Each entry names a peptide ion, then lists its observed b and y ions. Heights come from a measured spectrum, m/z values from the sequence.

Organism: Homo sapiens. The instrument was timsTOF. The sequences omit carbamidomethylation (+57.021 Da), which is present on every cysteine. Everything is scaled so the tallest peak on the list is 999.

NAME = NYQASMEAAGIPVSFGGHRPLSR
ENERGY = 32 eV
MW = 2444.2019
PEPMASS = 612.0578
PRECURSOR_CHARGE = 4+
 mass/charge          int   annotation
     406.172          491           b3
     477.209          380           b4
     557.299          824        y10^2
     564.241          436           b5
     606.833          714        y11^2
     655.360          999        y12^2
     695.282          444           b6
     711.902          690        y13^2
     822.469          595           y7
     824.324          587           b7
     941.491          531        y18^2
     966.399          642           b9
    1023.420          325          b10
    1212.660          539          y11

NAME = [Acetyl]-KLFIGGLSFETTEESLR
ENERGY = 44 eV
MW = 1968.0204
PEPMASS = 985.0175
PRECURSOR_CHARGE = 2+
 mass/charge          int   annotation
     431.265          999           b3
     504.278          294           y4
     544.349          429           b4
     771.476          239           b7
     835.416          600           y7
     964.458          380           y8
    1198.559          239          y10
    1425.686          405          y13

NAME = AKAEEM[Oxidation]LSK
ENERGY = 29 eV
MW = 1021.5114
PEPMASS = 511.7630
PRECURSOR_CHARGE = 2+
 mass/charge          int   annotation
     234.145          511           y2
     494.264          999           y4
     529.262          347           b5
     623.307          317           y5
     752.349          740           y6
     789.381          353           b7
     823.387          447           y7
     876.413          394           b8

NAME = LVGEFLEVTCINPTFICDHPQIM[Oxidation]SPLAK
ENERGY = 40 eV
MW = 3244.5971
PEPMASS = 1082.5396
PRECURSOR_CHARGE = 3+
 mass/charge          int   annotation
     213.160          569           b2
     270.181          551           b3
     399.224          430           b4
     428.287          394           y4
     546.292          357           b5
     569.308          630        y10^2
     659.376          581           b6
     706.837          642        y12^2
     763.379          412        y13^2
     788.419          860           b7
     887.437          436        y15^2
     887.487          315           b8
     935.963          502        y16^2
     988.535          327           b9
     992.985          612        y17^2
    1000.550          218           y9
    1049.527          648        y18^2
    1129.542          527        y19^2
    1148.566          436          b10
    1180.066          339        y20^2
    1229.600          999        y21^2
    1236.090          285        b21^2
    1261.650          660          b11
    1292.632          381        b22^2
    1294.121          648        y22^2
    1350.663          333        y23^2
    1375.693          315          b12
    1424.198          176        y24^2

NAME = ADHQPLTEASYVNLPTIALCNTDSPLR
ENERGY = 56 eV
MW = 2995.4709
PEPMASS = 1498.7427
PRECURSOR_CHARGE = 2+
 mass/charge          int   annotation
     324.130          959           b3
     452.189          972           b4
     472.288          799           y4
     763.373          653           b7
     962.436          639           y8
    1312.617          999          b12
    1539.744          426          b14

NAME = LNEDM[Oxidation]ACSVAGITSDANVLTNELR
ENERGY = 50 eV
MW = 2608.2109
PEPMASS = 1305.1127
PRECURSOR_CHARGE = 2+
 mass/charge          int   annotation
     417.246          583           y3
     531.289          809           y4
     690.276          642           b6
     745.420          999           y6
     937.339          583           b8
    1029.569          690           y9
    1107.445          523          b10
    1164.466          963          b11
    1231.628          392          y11
    1277.550          523          b12
    1332.675          738          y12
    1465.630          630          b14